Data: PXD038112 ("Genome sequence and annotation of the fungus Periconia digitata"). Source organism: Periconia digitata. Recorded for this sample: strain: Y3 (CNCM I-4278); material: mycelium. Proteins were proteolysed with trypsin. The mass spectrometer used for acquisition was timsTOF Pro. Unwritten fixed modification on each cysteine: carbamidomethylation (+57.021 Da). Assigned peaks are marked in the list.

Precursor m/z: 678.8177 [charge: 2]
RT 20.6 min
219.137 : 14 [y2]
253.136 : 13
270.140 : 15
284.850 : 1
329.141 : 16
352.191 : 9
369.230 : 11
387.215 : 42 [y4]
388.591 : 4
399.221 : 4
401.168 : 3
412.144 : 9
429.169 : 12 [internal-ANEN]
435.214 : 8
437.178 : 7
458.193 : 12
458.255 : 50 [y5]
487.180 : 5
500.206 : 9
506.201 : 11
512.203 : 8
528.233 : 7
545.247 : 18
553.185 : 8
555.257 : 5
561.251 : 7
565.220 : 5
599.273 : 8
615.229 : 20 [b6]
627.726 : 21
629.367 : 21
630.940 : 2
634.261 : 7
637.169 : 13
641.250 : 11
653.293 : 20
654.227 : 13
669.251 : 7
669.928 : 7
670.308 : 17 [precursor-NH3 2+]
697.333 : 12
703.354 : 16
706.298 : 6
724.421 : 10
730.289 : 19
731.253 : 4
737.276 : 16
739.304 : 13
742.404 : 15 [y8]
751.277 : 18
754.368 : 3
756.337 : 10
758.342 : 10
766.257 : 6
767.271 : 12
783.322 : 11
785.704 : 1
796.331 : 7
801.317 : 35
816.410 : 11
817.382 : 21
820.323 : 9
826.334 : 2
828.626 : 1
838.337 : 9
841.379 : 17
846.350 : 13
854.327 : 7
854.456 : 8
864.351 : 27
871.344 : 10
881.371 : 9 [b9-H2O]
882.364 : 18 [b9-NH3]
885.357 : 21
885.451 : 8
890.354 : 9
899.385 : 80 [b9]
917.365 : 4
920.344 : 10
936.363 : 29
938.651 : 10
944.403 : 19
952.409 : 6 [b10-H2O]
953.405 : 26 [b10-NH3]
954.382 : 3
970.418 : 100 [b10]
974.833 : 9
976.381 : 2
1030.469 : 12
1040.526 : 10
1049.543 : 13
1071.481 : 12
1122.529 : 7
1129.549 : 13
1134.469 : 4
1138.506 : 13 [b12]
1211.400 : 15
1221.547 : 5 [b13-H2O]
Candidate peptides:
1) NADANENAVAPATV: highly likely, 90%
Modified residues: none
Formula: C55H89N17O23
Calculated monoisotopic mass: 1355.6317 Da
Mass error: -8.0 ppm
Protein match: Plasma membrane proteolipid 3 (PDIGIT_LOCUS2741, A0A9W4U6H7)
Location: 94-107
Stretches of unproven order: N1-E6, N7-V9, P11-A12, T13-V14